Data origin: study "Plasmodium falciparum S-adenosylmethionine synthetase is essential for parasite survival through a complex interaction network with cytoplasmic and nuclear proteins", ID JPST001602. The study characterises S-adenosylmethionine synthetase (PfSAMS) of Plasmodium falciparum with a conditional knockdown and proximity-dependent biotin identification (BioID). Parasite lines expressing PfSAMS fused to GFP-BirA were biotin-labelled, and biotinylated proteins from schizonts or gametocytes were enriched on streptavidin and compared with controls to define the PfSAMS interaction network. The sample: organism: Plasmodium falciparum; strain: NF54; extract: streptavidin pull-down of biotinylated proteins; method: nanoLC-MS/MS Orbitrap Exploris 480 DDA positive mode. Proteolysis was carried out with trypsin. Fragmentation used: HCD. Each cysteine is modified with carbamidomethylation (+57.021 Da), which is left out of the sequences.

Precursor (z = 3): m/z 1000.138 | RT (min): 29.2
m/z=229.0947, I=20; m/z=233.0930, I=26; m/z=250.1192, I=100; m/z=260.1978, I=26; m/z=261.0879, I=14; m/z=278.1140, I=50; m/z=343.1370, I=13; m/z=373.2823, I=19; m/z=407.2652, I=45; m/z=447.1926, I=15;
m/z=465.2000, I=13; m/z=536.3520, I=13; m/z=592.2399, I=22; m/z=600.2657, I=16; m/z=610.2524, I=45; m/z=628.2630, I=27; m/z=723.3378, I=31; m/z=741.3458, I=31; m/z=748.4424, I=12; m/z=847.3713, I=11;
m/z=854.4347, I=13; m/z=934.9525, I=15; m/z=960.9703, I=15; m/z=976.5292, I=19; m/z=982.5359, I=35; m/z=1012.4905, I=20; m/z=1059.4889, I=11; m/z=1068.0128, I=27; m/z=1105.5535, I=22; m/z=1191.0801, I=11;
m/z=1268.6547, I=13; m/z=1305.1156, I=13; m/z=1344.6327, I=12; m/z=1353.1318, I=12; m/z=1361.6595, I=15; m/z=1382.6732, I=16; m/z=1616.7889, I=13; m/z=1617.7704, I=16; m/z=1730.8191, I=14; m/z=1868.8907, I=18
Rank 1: NYNNNNIQGVHNSFNYENNNNIFIK
Confidence: 90%
Calculated monoisotopic mass: 2997.3754 Da; Matched intensity: 48%; Backbone bonds with an ion: 11 of 24; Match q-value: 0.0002; Order taken from the database: N1-Y2, N3-I7, G9-H11, S13-F14, N15-Y16, N20-I22, I24-K25
Annotated peaks: {"250.1192": "a2", "278.1140": "b2", "407.2652": "y3", "1068.0128": "y18-NH3++", "260.1978": "y2", "1105.5535": "y9", "1012.4905": "y17++", "229.0947": "int NN", "976.5292": "y8", "1382.6732": "y11", "261.0879": "b2-NH3", "1730.8191": "y14", "343.1370": "int NNN", "1616.7889": "y13", "748.4424": "y6", "847.3713": "b7"}